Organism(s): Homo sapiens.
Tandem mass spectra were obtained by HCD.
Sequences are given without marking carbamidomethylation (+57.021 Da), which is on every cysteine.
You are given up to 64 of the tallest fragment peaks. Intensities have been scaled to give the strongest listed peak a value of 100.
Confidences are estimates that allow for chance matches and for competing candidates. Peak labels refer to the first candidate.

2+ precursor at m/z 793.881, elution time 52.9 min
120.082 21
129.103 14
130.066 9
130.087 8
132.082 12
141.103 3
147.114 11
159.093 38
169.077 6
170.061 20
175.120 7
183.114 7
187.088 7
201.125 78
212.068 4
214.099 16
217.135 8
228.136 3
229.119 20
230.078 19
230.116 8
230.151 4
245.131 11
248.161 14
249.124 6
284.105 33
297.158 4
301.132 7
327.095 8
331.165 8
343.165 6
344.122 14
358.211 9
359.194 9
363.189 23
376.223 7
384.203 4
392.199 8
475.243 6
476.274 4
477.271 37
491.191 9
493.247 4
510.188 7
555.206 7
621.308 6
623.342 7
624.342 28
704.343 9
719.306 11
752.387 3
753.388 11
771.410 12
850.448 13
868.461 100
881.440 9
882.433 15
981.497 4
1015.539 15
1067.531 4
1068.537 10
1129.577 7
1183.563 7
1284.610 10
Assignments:
- 120.082: immonium F
- 129.103: y1-H2O
- 130.087: y1-NH3
- 147.114: y1
- 201.125: a2
- 217.135: int FP-CO
- 228.136: int IN
- 229.119: b2
- 230.078: int ND
- 230.116: int TQ
- 230.151: y2-H2O
- 245.131: int FP
- 248.161: y2
- 249.124: int FT
- 331.165: int TQT
- 343.165: b3
- 344.122: int NDN
- 358.211: y3-H2O
- 359.194: y3-NH3
- 376.223: y3
- 392.199: int FPF
- 477.271: y4
- 491.191: int NDNF
- 493.247: int PFFT
- 555.206: b5-NH3
- 621.308: int PFFTQ
- 624.342: y5
- 719.306: b6
- 753.388: y6-H2O
- 771.410: y6
- 850.448: y7-H2O
- 868.461: y7
- 1015.539: y8
- 1129.577: y9
Suggested sequence: DINDNFPFFTQTK
Est. probability: 99%
Close rivals: n/a
Modified residues: none
Elemental formula: C73H103N17O23
Calculated mass: 1585.7413 Da
Intensity explained: 64%
Backbone bonds with an ion: 11 of 12
Protein match: Cadherin-5 (CDH5, P33151)
Position in protein: 250-262
Measured neutral mass: 1585.747 Da
Order not shown by the fragments: D1-I2